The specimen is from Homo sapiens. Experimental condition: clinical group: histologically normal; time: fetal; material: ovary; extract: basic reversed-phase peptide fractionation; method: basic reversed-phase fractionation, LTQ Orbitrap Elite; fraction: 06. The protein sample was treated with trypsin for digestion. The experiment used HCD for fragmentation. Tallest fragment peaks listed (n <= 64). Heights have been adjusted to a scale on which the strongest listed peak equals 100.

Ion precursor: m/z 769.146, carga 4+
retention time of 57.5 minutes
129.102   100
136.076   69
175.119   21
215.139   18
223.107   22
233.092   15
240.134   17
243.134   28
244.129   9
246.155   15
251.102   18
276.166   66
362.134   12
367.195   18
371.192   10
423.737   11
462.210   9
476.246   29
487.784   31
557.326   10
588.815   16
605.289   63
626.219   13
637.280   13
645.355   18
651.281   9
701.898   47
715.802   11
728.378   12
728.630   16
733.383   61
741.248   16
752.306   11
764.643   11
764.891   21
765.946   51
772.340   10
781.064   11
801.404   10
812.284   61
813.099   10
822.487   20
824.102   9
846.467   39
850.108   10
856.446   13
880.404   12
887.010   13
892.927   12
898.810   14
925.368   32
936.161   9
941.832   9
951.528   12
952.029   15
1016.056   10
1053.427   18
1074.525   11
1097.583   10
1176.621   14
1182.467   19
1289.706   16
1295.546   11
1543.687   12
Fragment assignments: 136.076 (immonium Y), 175.119 (y(1)), 215.139 (internal EI-CO), 223.107 (a(2)), 233.092 (b(2)-H2O), 243.134 (internal EI), 244.129 (internal DK), 251.102 (b(2)), 276.166 (y(2)), 362.134 (b(3)-H2O), 367.195 (y(6)++), 423.737 (y(7)++), 476.246 (y(4)), 487.784 (y(8)++), 588.815 (y(10)++), 605.289 (y(5)), 637.280 (b(5)), 645.355 (y(11)++), 651.281 (b(10)++), 701.898 (y(12)++), 715.802 (b(11)++), 728.378 (y(24)++++), 728.630 (y(24)++++ iso1), 733.383 (y(6)), 752.306 (b(6)), 764.643 (precursor-H2O++++), 764.891 (precursor-NH3++++), 765.946 (y(13)++), 772.340 (b(12)++), 781.064 (b(19)+++), 813.099 (y(20)+++), 822.487 (y(14)++), 846.467 (y(7)), 880.404 (b(7)), 887.010 (y(15)++), 892.927 (b(14)++), 898.810 (y(22)+++), 941.832 (y(23)+++), 951.528 (y(16)++), 952.029 (y(16)++ iso1), 1016.056 (y(17)++), 1097.583 (y(18)++), 1176.621 (y(10)), 1289.706 (y(11)), 1543.687 (b(12))
Candidate sequences:
* YSEKEDKYEEEIKLLSDKLKEAETR: 99%
Modified residues: none; Calculated monoisotopic mass: 3072.5503 Da; Matched intensity: 71%; Bonds covered: 21 of 24; From protein: Tropomyosin alpha-4 chain (TPM4, P67936); Taxon: Homo sapiens; Precursor neutral mass: 3072.555 Da; Order not shown by the fragments: K4-E5, S16-D17, A22-E23